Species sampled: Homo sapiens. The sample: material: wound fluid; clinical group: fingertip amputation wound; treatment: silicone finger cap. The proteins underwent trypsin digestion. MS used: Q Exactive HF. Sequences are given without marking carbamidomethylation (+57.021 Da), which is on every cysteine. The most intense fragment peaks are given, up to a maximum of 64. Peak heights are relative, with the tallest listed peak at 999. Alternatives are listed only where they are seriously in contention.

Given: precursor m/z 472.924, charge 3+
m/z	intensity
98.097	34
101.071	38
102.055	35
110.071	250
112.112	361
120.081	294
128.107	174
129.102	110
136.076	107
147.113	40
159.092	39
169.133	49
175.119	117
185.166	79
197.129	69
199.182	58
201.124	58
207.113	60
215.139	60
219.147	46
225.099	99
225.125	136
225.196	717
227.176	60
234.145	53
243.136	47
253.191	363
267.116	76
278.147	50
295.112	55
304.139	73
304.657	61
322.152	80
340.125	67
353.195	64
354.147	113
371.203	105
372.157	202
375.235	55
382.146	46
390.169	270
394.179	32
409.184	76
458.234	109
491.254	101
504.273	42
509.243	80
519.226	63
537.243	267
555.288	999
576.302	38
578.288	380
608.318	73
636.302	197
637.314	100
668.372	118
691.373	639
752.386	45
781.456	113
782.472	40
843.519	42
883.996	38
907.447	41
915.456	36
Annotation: y1 +K 147.113; y2 +S 234.145; y3 +H 371.203; y4 +S 458.234; y5 +P 555.288; y5^2+ 278.147; y6 +L 668.372; y7 +L 781.456; b2 +[+42.0106]-LS 243.136; b3 +M[+15.9949] 390.169; b4 +F 537.243; b5 +V 636.302; y1-18 129.102; y3-18 353.195; b2-18 225.125; b3-18 372.157; b4-18 519.226; a1 128.107; a2 215.139; a4 509.243; int(LL-28) 199.182; int(SH) 225.099; int(LL) 227.176; int(M[+15.9949]F-28) 267.116; int(M[+15.9949]F) 295.112; int(PSH-18) 304.139; int(PSH) 322.152; int(M[+15.9949]FV) 394.179; int(PSHS) 409.184; immonium H 110.071; immonium F 120.081
Proposed sequence: [+42.0106]-LSM[+15.9949]FVLLPSHSK (confidence 90%)
Modified residues: acetylation on the N-terminus and oxidation on M3 | Formula: C65H105N15O18S | Monoisotopic mass: 1415.7483 Da | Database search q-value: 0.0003 | Source protein: Serpin B12 (SERPINB12, Q96P63) | Location: 252-263 | Observed mass: 1415.750 Da